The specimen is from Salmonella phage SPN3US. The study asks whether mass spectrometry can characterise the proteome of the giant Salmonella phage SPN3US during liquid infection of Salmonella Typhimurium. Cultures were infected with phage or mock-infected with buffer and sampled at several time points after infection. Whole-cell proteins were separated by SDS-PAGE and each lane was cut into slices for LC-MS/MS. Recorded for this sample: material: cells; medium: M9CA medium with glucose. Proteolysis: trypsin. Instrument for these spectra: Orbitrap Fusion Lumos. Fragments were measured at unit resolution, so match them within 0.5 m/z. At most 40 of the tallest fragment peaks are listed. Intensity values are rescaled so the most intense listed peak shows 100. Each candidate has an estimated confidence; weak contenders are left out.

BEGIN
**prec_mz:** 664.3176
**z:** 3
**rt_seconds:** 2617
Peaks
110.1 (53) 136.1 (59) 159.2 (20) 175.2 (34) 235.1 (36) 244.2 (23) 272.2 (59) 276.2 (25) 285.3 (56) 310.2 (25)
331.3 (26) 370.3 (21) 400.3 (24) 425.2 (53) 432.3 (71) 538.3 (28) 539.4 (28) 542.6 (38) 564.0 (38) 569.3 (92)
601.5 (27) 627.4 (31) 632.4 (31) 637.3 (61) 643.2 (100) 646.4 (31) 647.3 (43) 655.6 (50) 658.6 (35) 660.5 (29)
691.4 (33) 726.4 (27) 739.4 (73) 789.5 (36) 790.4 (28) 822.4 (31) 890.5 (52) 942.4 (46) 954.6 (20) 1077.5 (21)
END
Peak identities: 110.1 Imm-H, 136.1 Imm-Y, 159.2 a2, 175.2 y1, 285.3 y5^2, 331.3 y3, 370.3 y7^2, 432.3 y4, 564.0 y14^3, 569.3 y5, 646.4 y11^2, 655.6 b11^2, 658.6 precursor-18^3, 739.4 y7, 942.4 b8, 1077.5 a9
Best hit: GEDLREQNYM(ox)GLHTVGR - 0.99
Modified residues: oxidation on M10
Monoisotopic mass: 1989.9327 Da
Error: -0.9 ppm
Explained intensity: 45%
Backbone bonds with an ion: 9 of 16
Measured neutral mass: 1989.931 Da
Residues whose order the peaks leave open: G1-D3, L4-E6, Q7-N8, Y9-M10, V15-G16